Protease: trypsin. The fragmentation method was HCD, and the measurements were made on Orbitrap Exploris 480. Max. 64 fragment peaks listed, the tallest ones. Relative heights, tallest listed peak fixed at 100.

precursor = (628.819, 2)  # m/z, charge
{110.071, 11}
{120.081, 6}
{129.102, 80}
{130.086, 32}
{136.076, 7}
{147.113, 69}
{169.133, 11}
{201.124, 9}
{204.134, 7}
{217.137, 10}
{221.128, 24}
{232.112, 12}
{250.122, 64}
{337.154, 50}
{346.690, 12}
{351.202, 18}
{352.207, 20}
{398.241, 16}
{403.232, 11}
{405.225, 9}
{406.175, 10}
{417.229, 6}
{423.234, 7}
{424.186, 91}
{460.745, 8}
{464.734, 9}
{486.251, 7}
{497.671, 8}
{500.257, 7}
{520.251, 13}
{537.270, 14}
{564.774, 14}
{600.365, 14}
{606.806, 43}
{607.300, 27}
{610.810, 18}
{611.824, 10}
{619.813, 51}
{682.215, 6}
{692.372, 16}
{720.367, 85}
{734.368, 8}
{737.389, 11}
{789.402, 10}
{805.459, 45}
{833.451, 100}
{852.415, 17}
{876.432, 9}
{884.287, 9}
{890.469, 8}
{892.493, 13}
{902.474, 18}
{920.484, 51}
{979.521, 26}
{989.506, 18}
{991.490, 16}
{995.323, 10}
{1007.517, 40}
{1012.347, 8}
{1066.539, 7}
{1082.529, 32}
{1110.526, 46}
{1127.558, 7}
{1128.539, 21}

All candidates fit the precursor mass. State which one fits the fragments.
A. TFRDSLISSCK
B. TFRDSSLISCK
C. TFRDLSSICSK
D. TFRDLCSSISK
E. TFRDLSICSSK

Which one? A, TFRDSLISSCK. How many b and y ions does each candidate match? 16 for A, 11 for B, 11 for C, 6 for D and 11 for E.

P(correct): 99%
Identified fragments: 120.081 = imm. F | 129.102 = y1-H2O | 130.086 = y1-NH3 | 147.113 = y1 | 201.124 = int SL | 221.128 = a2 | 232.112 = y2-H2O | 250.122 = y2 | 337.154 = y3 | 405.225 = b3 | 406.175 = y4-H2O | 417.229 = b7++ | 424.186 = y4 | 460.745 = b8++ | 520.251 = b4 | 537.270 = y5 | 619.813 = precursor-H2O++ | 692.372 = a6 | 720.367 = b6 | 737.389 = y7 | 805.459 = a7 | 833.451 = b7 | 852.415 = y8 | 892.493 = a8 | 902.474 = b8-H2O | 920.484 = b8 | 979.521 = a9 | 989.506 = b9-H2O | 991.490 = y9-NH3 | 1007.517 = b9 | 1082.529 = a10 | 1110.526 = b10